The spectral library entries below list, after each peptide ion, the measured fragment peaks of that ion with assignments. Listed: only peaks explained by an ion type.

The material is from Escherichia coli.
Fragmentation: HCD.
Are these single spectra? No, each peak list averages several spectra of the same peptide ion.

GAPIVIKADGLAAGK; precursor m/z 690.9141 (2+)
101.072 22 a2
129.103 100 y1-18
130.087 22 y1-17
147.114 46 y1
204.136 23 y2
226.120 30 b3
310.215 22 int PIV
339.205 32 b4
438.273 24 b5
626.891 75 y13^2
702.383 28 y8
830.480 33 y9
943.565 41 y10
ID confidence: 0.99

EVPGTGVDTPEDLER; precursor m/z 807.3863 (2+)
155.081 16 int PG
175.119 24 y1
201.124 21 a2
229.117 4 b2
256.130 15 int PGT
272.124 4 int GVD
313.150 11 int PGTG
417.248 15 y3
527.244 16 int PGTGVD
532.272 4 y4
684.323 36 y13-18^2
693.330 100 y13^2
758.365 37 y6
859.416 40 y7
974.440 48 y8
1073.497 7 y9
1130.535 21 y10
1231.580 12 y11
1288.594 11 y12
1385.648 8 y13
ID confidence: 0.99

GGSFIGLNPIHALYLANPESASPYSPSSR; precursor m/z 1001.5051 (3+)
212.104 5 int NP
227.104 17 int PE
296.125 7 int PES-18
314.136 10 int PES
321.157 5 a4
331.141 8 b4-18
349.152 8 b4
397.197 5 y7^2
446.238 25 y4
533.270 15 y5
623.791 8 y12-18^2
632.796 26 y12^2
695.390 6 int PIHALY
696.333 6 y6
720.888 8 b14^2
793.387 100 y7
880.419 58 y8
951.464 25 y9
1038.489 44 y10
1164.628 12 b12
1167.532 15 y11
1246.575 7 y12-18
1264.587 94 y12
1277.707 22 b13
1378.630 24 y13
1440.770 17 b14
1449.668 13 y14
1553.856 11 b15
1624.892 16 b16
1738.938 24 b17
ID confidence: 0.99